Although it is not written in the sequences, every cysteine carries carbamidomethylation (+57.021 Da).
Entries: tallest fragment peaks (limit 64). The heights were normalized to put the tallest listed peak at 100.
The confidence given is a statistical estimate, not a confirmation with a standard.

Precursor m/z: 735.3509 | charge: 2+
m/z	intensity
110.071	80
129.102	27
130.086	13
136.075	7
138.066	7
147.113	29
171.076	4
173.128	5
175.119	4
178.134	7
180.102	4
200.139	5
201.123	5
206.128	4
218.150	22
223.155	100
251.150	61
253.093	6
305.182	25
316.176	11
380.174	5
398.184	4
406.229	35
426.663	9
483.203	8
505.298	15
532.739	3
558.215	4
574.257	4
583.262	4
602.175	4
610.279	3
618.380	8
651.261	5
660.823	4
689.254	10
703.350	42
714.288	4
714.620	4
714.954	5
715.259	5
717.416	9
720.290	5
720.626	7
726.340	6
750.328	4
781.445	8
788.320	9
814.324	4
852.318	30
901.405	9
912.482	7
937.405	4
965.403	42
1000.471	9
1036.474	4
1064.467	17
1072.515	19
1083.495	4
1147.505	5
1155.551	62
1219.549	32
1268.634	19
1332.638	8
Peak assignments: 110.071: imm(H), 129.102: y_1-H2O, 130.086: y_1-NH3, 136.075: imm(Y), 147.113: y_1, 200.139: y_2-H2O, 201.123: y_2-NH3, 218.150: y_2, 223.155: a_2, 251.150: b_2, 305.182: y_3, 380.174: b_3-H2O, 398.184: b_3, 406.229: y_4, 426.663: b_6++, 483.203: b_7++, 505.298: y_5, 532.739: b_8++, 558.215: b_4, 574.257: b_9-H2O++, 583.262: b_9++, 602.175: internal M[Oxidation]CMY, 610.279: y_10++, 618.380: y_6, 689.254: b_5, 703.350: precursor-CH4SO++, 726.340: precursor-H2O++, 781.445: y_7, 788.320: b_6-CH4SO, 852.318: b_6, 901.405: b_7-CH4SO, 912.482: y_8, 937.405: a_7, 965.403: b_7, 1000.471: b_8-CH4SO, 1036.474: a_8, 1064.467: b_8, 1072.515: y_9, 1147.505: b_9-H2O, 1155.551: y_10-CH4SO, 1219.549: y_10, 1268.634: y_11-CH4SO, 1332.638: y_11
Proposed peptides:
1. HIM[Oxidation]CMYLVTSAK (prob. 0.99)
Formula: C63H104N16O18S3
Calculated monoisotopic mass: 1468.6877 Da
Precursor mass error: -0.3 ppm
Share of listed intensity explained: 88%
Bond coverage: 11 of 11
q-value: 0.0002
From protein: Titin (TTN, Q8WZ42)
Residues: 4121-4132
Species: Homo sapiens

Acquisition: Source organism: Homo sapiens. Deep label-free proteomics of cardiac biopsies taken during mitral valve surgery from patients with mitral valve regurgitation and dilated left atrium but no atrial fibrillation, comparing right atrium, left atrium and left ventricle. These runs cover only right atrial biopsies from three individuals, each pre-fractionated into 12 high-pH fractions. Sample conditions: material: right atrium biopsy; clinical group: mitral valve regurgitation; fraction: 6. Digestion: trypsin. Fragmentation: HCD; instrument: Q Exactive.